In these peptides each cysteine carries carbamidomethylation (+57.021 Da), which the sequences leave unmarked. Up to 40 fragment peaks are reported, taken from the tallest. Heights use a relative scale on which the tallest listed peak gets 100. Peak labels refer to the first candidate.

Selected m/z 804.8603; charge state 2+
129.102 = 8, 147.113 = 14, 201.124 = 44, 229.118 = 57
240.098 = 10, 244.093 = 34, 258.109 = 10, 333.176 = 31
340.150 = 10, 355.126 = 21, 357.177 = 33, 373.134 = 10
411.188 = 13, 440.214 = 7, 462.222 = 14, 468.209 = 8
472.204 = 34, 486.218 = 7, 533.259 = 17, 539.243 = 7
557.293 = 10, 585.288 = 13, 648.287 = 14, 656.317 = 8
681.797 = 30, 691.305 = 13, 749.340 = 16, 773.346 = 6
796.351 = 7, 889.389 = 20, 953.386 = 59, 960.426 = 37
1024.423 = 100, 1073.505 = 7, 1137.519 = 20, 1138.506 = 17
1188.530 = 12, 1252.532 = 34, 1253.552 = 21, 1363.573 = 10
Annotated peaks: y1 at 147.113; y3 at 333.176; y4 at 462.222; y5 at 533.259; y6 at 648.287; y7 at 749.340; y9 at 953.386; y10 at 1024.423; y11 at 1137.519; y12 at 1252.532; b2 at 229.118; b3 at 357.177; b4 at 472.204; b5 at 585.288; b6 at 656.317; y1-H2O at 129.102; y9-CH4SO at 889.389; y10-CH4SO at 960.426; y11-CH4SO at 1073.505; y13-NH3 at 1363.573; y13-H2O++ at 681.797; b3-NH3 at 340.150; a2 at 201.124; a5 at 557.293; precursor-NH3++ at 796.351; int(EQ-H2O) at 240.098; int(QD) at 244.093; int(EQ) at 258.109; int(EQD-H2O) at 355.126; int(EQD) at 373.134; int(EQDL) at 486.218
Call: VEQDLAM(ox)GTDAEGEK, 99%
Modified residues: oxidation on M7
Molecular formula: C64H105N17O29S
Monoisotopic mass: 1607.6985 Da
Mass error: +4.7 ppm
Cleavages seen: 11 of 14
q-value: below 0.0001
Organism: Mus musculus
Residues the ladder does not order: V1-E2, M7-G8, G13-E14

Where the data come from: The specimen is from Mus musculus. Recorded for this sample: material: brain tryptic digest; dose: 100 ng peptide injected. The sample was digested using trypsin. Recorded with HCD fragmentation (instrument: Q Exactive).